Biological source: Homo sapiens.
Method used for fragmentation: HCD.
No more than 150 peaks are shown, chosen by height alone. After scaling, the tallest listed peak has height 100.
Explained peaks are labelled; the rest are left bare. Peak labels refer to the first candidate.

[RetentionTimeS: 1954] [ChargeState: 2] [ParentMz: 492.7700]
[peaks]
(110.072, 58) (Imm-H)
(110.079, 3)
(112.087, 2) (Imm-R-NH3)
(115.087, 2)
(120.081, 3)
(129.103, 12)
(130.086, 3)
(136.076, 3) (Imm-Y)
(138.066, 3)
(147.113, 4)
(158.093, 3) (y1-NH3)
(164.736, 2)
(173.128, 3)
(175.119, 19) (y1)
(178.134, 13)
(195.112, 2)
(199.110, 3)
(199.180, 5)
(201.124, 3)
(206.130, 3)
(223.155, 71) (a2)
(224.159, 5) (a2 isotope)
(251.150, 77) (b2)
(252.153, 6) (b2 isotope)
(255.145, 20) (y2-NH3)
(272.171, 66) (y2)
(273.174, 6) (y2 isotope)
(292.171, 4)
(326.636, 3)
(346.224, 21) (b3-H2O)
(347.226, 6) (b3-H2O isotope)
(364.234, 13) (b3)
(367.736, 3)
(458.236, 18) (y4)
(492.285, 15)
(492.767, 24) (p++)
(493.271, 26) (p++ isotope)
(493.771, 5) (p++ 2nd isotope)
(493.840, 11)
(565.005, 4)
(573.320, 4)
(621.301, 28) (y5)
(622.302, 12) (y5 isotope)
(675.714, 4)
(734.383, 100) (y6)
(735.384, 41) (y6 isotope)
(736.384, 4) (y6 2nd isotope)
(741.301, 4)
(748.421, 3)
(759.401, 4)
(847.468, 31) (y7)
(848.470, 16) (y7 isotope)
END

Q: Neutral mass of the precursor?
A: 983.525 Da = 2 × (m/z − 1.00728).

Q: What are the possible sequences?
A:
* HLIYGEPR, probability 0.90

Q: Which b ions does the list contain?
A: b2 and b3.